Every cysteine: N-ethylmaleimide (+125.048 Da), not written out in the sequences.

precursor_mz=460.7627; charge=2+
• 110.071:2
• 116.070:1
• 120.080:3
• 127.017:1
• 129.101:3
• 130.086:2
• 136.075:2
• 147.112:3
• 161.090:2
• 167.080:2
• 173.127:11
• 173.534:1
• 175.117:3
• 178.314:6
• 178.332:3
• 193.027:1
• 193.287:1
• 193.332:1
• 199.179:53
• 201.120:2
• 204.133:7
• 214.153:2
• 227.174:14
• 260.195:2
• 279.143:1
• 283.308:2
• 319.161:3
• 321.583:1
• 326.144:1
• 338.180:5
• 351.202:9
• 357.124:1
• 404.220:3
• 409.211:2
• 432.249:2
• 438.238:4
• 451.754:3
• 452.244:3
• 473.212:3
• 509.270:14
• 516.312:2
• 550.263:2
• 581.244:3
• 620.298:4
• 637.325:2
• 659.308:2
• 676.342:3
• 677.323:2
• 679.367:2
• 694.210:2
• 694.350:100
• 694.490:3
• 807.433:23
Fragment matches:
ion	m/z
y1 +K	147.112
y2 +G	204.133
y3 +F	351.202
y4 +T	452.244
y5 +G	509.270
y6 +Q	637.325
y7 +G	694.350
y8 +L	807.433
y8++	404.220
b2 +LL	227.174
y1-H2O	129.101
y1-NH3	130.086
y6-NH3	620.298
y7-H2O	676.342
y7-NH3	677.323
a2	199.179
p-H2O++	451.754
imm F	120.080
Interpretation: LLGQGTFGK
Estimated confidence: 99%
Competing matches: none close
Modifications: none
Calculated monoisotopic mass: 919.5127 Da
Mass error: -2.0 ppm
Share of listed intensity explained: 75%
Cleavages seen: 8 of 8

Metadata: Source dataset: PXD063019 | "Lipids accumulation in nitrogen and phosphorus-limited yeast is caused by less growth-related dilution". Species listed for the study: Yarrowia lipolytica and Rhodotorula toruloides. Recorded for this sample: strain: IFO0880; material: cells; method: label-free data-dependent acquisition, Orbitrap Fusion Lumos. Protease: trypsin. Peptides were fragmented with HCD.